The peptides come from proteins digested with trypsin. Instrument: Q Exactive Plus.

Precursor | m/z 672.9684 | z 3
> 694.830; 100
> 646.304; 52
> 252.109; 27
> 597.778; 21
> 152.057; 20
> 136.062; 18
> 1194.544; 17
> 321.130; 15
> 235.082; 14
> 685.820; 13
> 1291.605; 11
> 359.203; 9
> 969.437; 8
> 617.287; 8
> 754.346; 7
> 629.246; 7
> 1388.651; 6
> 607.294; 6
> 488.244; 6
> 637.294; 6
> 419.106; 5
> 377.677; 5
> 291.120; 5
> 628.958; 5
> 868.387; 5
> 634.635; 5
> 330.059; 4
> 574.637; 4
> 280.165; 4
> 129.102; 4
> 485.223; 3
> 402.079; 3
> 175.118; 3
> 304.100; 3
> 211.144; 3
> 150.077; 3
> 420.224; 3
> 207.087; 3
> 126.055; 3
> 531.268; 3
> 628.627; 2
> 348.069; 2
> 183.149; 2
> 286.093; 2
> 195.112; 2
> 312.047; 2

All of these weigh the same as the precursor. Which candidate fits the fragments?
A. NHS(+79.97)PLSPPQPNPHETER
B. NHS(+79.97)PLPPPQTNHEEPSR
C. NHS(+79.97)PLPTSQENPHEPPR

Selected: B, NHS(+79.97)PLPPPQTNHEEPSR.

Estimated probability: 0.99
Ion assignments: 175.12 [y1 +R], 359.20 [y3 +PS], 488.24 [y4 +E], 617.29 [y5 +E], 754.35 [y6 +H], 377.68 [y6^2+], 868.39 [y7 +N], 969.44 [y8 +T], 485.22 [y8^2+], 1194.54 [y10 +PQ], 597.78 [y10^2+], 1291.61 [y11 +P], 646.30 [y11^2+], 1388.65 [y12 +P], 694.83 [y12^2+], 252.11 [b2 +NH], 419.11 [b3 +S(+79.97)], 629.25 [b5 +PL], 637.29 [y11-H2O^2+], 685.82 [y12-H2O^2+], 235.08 [b2-NH3], 321.13 [b3-H3PO4], 402.08 [b3-NH3], 531.27 [b5-H3PO4], 183.15 [internal-PL-CO], 195.11 [internal-PP], 211.14 [internal-PL], 420.22 [internal-PPPQ]